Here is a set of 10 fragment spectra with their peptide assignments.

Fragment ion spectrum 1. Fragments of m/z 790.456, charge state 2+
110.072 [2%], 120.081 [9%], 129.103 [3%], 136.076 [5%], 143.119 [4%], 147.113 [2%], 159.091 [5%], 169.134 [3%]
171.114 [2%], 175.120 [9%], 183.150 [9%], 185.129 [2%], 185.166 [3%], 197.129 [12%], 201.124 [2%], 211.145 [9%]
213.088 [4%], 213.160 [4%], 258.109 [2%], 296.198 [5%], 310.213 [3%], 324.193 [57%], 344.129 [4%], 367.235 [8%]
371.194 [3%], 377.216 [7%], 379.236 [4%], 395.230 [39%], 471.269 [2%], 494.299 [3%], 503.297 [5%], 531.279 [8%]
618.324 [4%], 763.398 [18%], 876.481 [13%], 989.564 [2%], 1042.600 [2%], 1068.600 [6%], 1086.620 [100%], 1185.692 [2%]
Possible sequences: {"[-17.0265]-QVLAVPLIGTLDTTR": "99%"}
Theoretical neutral mass: 1578.8981 Da
Matched intensity: 83%
Observed mass: 1578.897 Da
Peak assignments: 175.120 = y1, 377.216 = y3, 763.398 = y7, 876.481 = y8, 989.564 = y9, 1086.620 = y10, 1185.692 = y11, 324.193 = b3, 395.230 = b4, 494.299 = b5, 1068.600 = y10-H2O, 296.198 = a3, 367.235 = a4, 143.119 = int(AV-CO), 169.134 = int(VP-CO), 171.114 = int(AV), 183.150 = int(PL-CO), 185.129 = int(LA), 185.166 = int(VL-CO), 197.129 = int(VP), 211.145 = int(PL), 213.160 = int(VL), 310.213 = int(VPL)

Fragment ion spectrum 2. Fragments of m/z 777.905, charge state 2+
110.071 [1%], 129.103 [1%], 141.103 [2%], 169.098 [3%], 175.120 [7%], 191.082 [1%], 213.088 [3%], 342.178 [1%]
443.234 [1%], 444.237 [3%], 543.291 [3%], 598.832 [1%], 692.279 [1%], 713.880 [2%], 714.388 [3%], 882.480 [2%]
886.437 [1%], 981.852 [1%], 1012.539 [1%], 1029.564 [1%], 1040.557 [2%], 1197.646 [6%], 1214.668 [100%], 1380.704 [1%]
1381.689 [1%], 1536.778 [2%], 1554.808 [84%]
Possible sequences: {"GAPDPAFSLRPAAER": "90%"}
Theoretical neutral mass: 1553.7950 Da
Matched intensity: 93%
Observed mass: 1553.795 Da
Peak assignments: 175.120 = y1, 543.291 = y5, 1214.668 = y11, 713.880 = y13++, 1012.539 = b10, 1380.704 = b14, 882.480 = y8-NH3, 1029.564 = y9-NH3, 1197.646 = y11-NH3, 598.832 = y11-H2O++, 1554.808 = parent, 141.103 = int(AP-CO), 169.098 = int(AP), 213.088 = int(PD), 714.388 = y13++ isotope

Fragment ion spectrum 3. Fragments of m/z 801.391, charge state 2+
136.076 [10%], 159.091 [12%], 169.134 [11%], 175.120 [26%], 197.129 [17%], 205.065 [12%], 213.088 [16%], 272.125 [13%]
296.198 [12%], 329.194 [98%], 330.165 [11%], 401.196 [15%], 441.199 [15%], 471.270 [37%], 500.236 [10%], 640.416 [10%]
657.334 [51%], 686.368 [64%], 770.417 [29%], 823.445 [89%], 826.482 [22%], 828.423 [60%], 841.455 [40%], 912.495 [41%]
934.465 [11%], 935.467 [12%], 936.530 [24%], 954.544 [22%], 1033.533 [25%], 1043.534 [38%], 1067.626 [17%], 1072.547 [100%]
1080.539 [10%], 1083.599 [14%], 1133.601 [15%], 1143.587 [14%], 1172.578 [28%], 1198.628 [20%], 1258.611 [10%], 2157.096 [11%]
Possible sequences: {"ETIDAPFPSVTDPGR": "90%"}
Theoretical neutral mass: 1600.7733 Da
Matched intensity: 33%
Observed mass: 1600.767 Da
Peak assignments: 175.120 = y1, 329.194 = y3, 828.423 = y8, 1072.547 = y10, 1143.587 = y11, 1258.611 = y12, 213.088 = b2-H2O, 441.199 = b4-H2O, 330.165 = int(TID), 500.236 = int(PSVTD)

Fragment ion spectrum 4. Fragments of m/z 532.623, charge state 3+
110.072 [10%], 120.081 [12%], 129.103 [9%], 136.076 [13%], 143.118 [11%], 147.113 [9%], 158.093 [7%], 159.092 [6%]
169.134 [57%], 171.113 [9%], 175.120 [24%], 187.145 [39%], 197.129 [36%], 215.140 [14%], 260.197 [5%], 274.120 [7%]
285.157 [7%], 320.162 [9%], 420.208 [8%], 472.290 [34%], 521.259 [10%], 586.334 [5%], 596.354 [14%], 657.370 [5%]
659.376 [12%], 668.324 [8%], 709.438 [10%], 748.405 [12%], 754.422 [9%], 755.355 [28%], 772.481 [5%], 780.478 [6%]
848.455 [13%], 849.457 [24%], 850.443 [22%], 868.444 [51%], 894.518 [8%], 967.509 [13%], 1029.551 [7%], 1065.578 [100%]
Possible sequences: {"VFSPVGPGTPAGSPLGR": "90%"}
Theoretical neutral mass: 1594.8467 Da
Matched intensity: 10%
Observed mass: 1594.847 Da
Peak assignments: 175.120 = y1, 586.334 = y6, 657.370 = y7, 754.422 = y8, 158.093 = y1-NH3, 285.157 = y6-NH3++, 120.081 = F immonium

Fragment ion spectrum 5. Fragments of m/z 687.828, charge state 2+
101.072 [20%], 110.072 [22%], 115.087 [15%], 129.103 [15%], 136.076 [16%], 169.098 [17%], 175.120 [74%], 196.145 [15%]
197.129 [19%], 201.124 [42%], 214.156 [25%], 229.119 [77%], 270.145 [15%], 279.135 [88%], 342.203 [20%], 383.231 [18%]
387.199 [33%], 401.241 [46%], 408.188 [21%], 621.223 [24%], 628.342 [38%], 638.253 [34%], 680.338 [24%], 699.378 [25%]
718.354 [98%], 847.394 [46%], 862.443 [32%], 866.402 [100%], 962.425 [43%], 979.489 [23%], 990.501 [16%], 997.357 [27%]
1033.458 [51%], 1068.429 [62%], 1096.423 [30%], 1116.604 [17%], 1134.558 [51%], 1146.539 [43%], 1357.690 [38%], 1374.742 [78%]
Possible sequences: {"VELADEPAYPDR": "99%"}
Theoretical neutral mass: 1373.6463 Da
Matched intensity: 36%
Observed mass: 1373.641 Da
Peak assignments: 175.120 = y1, 387.199 = y3, 718.354 = y6, 847.394 = y7, 962.425 = y8, 1033.458 = y9, 1146.539 = y10, 229.119 = b2, 342.203 = b3, 201.124 = a2, 136.076 = Y immonium

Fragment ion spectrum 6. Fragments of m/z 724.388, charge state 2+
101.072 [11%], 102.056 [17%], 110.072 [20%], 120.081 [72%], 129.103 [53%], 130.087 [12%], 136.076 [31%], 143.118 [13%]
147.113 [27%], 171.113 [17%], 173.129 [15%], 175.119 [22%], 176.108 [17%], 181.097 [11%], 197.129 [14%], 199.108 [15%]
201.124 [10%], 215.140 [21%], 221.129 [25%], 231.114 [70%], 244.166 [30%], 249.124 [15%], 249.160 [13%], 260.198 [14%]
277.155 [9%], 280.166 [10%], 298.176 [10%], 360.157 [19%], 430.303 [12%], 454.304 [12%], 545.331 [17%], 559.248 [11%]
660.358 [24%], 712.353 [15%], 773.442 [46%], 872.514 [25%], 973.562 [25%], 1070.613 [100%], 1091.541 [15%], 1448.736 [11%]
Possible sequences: {"FTEPTVIDDAVLK": "99%"}
Theoretical neutral mass: 1446.7606 Da
Matched intensity: 73%
Observed mass: 1446.761 Da
Peak assignments: 147.113 = y1, 260.198 = y2, 430.303 = y4, 545.331 = y5, 660.358 = y6, 773.442 = y7, 872.514 = y8, 973.562 = y9, 1070.613 = y10, 249.124 = b2, 129.103 = y1-H2O, 130.087 = y1-NH3, 231.114 = b2-H2O, 360.157 = b3-H2O, 221.129 = a2, 143.118 = int(AV-CO), 171.113 = int(AV), 173.129 = int(TV-CO), 181.097 = int(PT-H2O), 199.108 = int(PT), 201.124 = int(TV), 280.166 = int(PTV-H2O), 298.176 = int(PTV), 102.056 = E immonium, 120.081 = F immonium

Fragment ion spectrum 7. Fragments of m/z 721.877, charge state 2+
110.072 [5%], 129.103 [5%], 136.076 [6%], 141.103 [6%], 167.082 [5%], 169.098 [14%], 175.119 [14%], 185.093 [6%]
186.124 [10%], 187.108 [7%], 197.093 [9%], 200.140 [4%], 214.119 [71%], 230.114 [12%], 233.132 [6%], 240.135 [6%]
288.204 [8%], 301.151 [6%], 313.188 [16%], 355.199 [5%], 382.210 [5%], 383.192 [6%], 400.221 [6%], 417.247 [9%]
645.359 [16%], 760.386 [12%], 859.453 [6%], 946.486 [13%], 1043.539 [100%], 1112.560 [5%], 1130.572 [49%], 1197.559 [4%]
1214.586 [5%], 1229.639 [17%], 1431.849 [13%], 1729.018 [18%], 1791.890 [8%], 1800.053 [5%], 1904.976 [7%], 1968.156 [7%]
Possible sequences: {"VNVSPSVDLDELR": "99%"}
Theoretical neutral mass: 1441.7413 Da
Matched intensity: 77%
Observed mass: 1441.739 Da
Peak assignments: 175.119 = y1, 288.204 = y2, 417.247 = y3, 645.359 = y5, 760.386 = y6, 859.453 = y7, 946.486 = y8, 1043.539 = y9, 1130.572 = y10, 1229.639 = y11, 214.119 = b2, 313.188 = b3, 400.221 = b4, 1112.560 = y10-H2O, 197.093 = b2-NH3, 382.210 = b4-H2O, 383.192 = b4-NH3, 186.124 = a2, 167.082 = int(SP-H2O), 169.098 = int(VS-H2O), 185.093 = int(SP), 187.108 = int(VS), 301.151 = int(NVS)

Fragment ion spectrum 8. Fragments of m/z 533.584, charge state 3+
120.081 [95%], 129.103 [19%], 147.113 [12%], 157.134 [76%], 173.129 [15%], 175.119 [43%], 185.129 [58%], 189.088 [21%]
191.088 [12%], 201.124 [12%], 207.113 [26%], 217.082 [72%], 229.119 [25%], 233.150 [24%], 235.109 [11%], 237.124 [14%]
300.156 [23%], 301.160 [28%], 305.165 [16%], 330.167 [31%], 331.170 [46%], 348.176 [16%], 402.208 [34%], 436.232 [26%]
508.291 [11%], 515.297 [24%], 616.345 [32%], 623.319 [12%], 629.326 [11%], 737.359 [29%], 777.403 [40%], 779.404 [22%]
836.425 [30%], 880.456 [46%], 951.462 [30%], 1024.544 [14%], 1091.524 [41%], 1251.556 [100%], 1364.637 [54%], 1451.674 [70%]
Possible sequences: {"FSLC[+57.0215]AQDEGRPYR": "99%"}
Theoretical neutral mass: 1597.7307 Da
Matched intensity: 36%
Observed mass: 1597.730 Da
Peak assignments: 175.119 = y1, 777.403 = y6, 1091.524 = y9, 1251.556 = y10, 1364.637 = y11, 1451.674 = y12, 235.109 = b2, 207.113 = a2, 120.081 = F immonium

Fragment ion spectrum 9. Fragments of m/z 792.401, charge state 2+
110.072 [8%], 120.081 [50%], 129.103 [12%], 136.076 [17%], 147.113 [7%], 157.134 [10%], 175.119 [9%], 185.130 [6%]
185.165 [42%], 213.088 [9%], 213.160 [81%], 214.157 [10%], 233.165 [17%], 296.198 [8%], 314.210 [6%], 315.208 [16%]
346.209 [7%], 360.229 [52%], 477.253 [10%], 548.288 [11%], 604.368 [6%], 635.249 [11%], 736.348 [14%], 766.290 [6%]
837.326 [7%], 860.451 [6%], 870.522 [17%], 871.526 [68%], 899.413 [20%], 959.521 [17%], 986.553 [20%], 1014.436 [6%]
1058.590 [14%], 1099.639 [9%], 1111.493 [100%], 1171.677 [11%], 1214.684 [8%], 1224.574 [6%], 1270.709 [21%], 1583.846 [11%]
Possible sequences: {"LVFLPDYGMAMAQK": "99%"}
Theoretical neutral mass: 1582.7888 Da
Matched intensity: 60%
Observed mass: 1582.787 Da
Peak assignments: 147.113 = y1, 346.209 = y3, 477.253 = y4, 548.288 = y5, 736.348 = y7, 899.413 = y8, 1014.436 = y9, 1111.493 = y10, 1224.574 = y11, 213.160 = b2, 360.229 = b3, 129.103 = y1-H2O, 185.165 = a2, 213.088 = int(PD), 635.249 = int(PDYGMA), 120.081 = F immonium, 136.076 = Y immonium

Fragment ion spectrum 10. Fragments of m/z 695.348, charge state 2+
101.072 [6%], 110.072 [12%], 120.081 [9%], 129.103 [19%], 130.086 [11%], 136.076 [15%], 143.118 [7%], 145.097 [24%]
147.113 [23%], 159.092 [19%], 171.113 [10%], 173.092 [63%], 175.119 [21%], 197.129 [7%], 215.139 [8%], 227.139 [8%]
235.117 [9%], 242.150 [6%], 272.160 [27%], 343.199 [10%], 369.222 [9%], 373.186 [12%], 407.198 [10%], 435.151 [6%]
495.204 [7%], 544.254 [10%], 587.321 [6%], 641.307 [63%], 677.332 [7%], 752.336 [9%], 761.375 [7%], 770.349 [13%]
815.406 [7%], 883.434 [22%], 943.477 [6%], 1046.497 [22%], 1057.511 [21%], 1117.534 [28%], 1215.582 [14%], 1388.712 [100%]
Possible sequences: {"TDRTPLMAGNWK": "90%"}
Theoretical neutral mass: 1388.6871 Da
Matched intensity: 18%
Observed mass: 1388.681 Da
Peak assignments: 147.113 = y1, 587.321 = y10++, 373.186 = b3, 815.406 = b7, 943.477 = b9, 1057.511 = b10, 129.103 = y1-H2O, 130.086 = y1-NH3, 159.092 = W immonium
Looks chimeric with: TAVAYLEPHMEK, charge 2, m/z 694.85; its peaks: 173.092 = b2, 272.160 = b3, 343.199 = b4, 407.198 = y3, 544.254 = y4, 641.307 = y5, 883.434 = y7, 1046.497 = y8, 1117.534 = y9

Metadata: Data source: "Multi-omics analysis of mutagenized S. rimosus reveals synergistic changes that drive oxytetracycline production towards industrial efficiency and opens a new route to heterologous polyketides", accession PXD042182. Species sampled: Streptomyces rimosus subsp. rimosus. Digestion enzyme: trypsin. MS/MS acquired on Q Exactive HF. Charge deconvolution was applied to those fragments whose charge was readable.